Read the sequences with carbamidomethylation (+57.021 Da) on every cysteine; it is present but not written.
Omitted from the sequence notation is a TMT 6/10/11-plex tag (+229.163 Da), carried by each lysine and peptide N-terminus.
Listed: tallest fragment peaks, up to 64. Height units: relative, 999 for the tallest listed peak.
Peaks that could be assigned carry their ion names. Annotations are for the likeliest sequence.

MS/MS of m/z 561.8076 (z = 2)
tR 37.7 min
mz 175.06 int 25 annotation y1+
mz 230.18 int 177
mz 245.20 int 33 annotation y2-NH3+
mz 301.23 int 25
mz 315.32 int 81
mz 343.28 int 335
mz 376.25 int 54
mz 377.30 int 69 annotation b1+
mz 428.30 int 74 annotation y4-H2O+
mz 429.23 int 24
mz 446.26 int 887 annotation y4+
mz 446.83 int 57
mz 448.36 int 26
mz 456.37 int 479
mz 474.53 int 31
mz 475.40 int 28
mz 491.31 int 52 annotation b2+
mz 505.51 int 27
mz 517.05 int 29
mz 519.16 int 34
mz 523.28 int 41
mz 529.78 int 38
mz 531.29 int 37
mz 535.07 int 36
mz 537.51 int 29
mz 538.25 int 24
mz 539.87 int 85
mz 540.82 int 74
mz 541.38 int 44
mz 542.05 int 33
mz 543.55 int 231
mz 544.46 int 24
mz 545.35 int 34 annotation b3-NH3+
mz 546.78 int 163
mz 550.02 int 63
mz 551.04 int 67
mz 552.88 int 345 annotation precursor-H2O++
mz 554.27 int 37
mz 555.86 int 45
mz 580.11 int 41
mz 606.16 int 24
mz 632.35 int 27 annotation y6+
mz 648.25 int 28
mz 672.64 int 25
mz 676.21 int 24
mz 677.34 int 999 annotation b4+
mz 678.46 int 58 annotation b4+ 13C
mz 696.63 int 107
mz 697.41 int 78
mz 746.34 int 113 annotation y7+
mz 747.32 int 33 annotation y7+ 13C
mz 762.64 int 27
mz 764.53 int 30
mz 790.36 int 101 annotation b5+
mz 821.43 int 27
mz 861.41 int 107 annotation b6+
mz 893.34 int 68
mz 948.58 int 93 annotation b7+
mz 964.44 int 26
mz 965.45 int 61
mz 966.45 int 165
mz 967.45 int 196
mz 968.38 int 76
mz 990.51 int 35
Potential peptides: {"FNADLASR": "99%"}
Mods: only the fixed ones
Molecular formula: C46[13C]4H80N13[15N]O15
Monoisotopic mass: 1121.6032 Da
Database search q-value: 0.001
Protein's organism: Mus musculus
Measured neutral mass: 1121.601 Da
Order not shown by the fragments: A3-D4

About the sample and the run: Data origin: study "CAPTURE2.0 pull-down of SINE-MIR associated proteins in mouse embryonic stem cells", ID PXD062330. The sample comes from Mus musculus. The sample: strain: embryonic stem cells; material: cells; extract: CAPTURE2.0 biotin pull-down (biotinylated dCas9 with MIR-targeting sgRNAs). Digested with trypsin. Fragment spectra were generated by CID and measured on Orbitrap Eclipse. Fragment tolerance: 0.5 m/z.